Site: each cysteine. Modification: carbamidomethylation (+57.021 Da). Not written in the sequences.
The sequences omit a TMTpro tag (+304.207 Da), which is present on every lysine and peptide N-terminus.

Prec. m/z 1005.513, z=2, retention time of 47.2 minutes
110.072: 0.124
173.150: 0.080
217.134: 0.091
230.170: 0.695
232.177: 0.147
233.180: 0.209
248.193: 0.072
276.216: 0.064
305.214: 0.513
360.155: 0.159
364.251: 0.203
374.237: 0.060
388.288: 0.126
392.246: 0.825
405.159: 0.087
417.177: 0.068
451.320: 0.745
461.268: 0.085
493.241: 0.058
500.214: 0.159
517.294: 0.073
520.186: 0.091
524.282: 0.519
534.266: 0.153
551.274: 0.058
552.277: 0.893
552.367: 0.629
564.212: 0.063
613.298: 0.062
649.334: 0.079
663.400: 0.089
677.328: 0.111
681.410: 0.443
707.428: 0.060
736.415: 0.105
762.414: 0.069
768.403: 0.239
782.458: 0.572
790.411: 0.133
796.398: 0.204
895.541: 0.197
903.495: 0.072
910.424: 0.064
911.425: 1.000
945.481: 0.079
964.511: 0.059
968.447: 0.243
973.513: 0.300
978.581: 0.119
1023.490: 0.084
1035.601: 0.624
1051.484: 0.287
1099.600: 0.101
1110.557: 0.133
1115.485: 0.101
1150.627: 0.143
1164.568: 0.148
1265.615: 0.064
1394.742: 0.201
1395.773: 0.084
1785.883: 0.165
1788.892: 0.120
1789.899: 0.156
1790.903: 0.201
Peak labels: y1 451.320 | y2 552.367 | y3 681.410 | y4 782.458 | y5 895.541 | y7 1099.600 | b1 392.246 | b2 552.277 | b3 649.334 | b4 796.398 | b5 911.425 | b6 968.447 | b7 1115.485 | y3-H2O 663.400 | y6-CH4SO 978.581 | y7-CH4SO 1035.601 | y8-CH4SO 1150.627 | y10-CH4SO 1394.742 | b2-H2O 534.266 | b7-CH4SO 1051.484 | b8-CH4SO 1164.568 | b9-CH4SO 1265.615 | a1 364.251 | a2 524.282 | a4 768.403 | prec-CH4SO(2+) 973.513 | PFD internal 360.155 | CPF internal 405.159 | PFDG internal 417.177 | CPFD internal 520.186 | PFDGM(ox) internal 564.212 | cleaved tag 305.214
First choice: SCPFDGM(ox)ITETK (secure, 99%)
Bonds covered: 11 of 11
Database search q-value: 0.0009
Source protein: T-complex protein 1 subunit theta (CCT8, P50990)
Organism: Homo sapiens
Measured neutral mass: 2009.011 Da
Termini: one end was not made by the enzyme
Residues whose order the peaks leave open: none

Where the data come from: The sample under study is from Homo sapiens. Sample conditions: strain: PC3; fraction: 8. Enzymatic digestion was performed using trypsin. Recorded with HCD fragmentation (instrument: Q Exactive).